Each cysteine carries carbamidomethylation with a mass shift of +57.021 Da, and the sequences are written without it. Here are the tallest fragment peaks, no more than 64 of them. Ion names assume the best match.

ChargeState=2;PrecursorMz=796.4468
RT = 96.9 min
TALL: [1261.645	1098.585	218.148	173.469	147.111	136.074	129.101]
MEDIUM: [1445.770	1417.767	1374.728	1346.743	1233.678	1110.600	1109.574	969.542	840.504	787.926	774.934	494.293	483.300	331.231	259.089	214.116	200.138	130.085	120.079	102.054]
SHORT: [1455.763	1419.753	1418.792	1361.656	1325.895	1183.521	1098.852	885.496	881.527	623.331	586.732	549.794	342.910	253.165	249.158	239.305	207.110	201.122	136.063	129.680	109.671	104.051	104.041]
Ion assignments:
147.111  y1
218.148  y2
331.231  y3
494.293  y4
623.331  y5
1109.574  y9
214.116  b2
483.300  b4
840.504  b7
969.542  b8
1098.585  b9
549.794  b9++
1261.645  b10
1374.728  b11
1445.770  b12
129.101  y1-H2O
130.085  y1-NH3
200.138  y2-H2O
201.122  y2-NH3
1417.767  a12
787.926  precursor-NH3++
259.089  internal-EE
102.054  imm(E)
120.079  imm(F)
136.074  imm(Y)
Best hit: [Carbamyl]-AVLRPFIEEYLAK, moderate, 80%

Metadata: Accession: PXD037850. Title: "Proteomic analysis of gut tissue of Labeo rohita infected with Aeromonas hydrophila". The specimen is from Labeo rohita. Experimental condition: material: intestine tissue; treatment: vehicle (PBS injection); time: 48 hours post infection. Protein digestion was performed with trypsin. Setup: Orbitrap Fusion, HCD.